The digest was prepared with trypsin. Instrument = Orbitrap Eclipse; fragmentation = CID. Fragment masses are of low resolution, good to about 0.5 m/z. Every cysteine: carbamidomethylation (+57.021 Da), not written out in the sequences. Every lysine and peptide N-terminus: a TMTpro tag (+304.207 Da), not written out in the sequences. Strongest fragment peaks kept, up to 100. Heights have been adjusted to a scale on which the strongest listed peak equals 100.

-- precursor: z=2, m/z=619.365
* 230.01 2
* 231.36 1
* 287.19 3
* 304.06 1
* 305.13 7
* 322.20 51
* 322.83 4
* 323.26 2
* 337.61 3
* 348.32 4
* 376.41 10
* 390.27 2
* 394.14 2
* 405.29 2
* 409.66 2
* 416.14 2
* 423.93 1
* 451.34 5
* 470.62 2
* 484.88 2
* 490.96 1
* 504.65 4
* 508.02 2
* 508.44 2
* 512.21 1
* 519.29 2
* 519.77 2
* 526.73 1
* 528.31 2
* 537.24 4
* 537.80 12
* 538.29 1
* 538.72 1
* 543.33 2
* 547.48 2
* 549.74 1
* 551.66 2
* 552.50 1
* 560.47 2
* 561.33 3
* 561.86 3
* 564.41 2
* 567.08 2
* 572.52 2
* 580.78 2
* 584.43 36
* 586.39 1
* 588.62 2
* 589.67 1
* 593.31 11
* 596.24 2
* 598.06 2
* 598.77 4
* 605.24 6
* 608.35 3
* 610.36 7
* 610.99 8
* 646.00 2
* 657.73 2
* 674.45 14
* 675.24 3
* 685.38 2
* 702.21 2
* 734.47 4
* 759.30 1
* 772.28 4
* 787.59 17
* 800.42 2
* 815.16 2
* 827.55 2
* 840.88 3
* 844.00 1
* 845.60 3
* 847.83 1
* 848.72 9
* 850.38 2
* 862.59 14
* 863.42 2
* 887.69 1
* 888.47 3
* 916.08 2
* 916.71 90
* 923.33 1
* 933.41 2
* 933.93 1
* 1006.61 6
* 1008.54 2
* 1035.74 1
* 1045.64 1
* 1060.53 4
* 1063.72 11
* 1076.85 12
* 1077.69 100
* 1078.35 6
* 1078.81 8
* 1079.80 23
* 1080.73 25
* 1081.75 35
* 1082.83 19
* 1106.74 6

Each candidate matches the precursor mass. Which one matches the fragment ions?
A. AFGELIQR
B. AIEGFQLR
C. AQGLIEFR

Option C: AQGLIEFR. Counting the matched b and y ions gives 5 for A, 5 for B and 12 for C.

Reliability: very strong
Peak annotations:
y2: 322.20
a1: 348.32
b1: 376.41
y3: 451.34
b3: 561.33
b4: 674.45
y6: 734.47
b5: 787.59
y7-NH3: 845.60
y7: 862.59
y7 isotope: 863.42
b6: 916.71
b7: 1063.72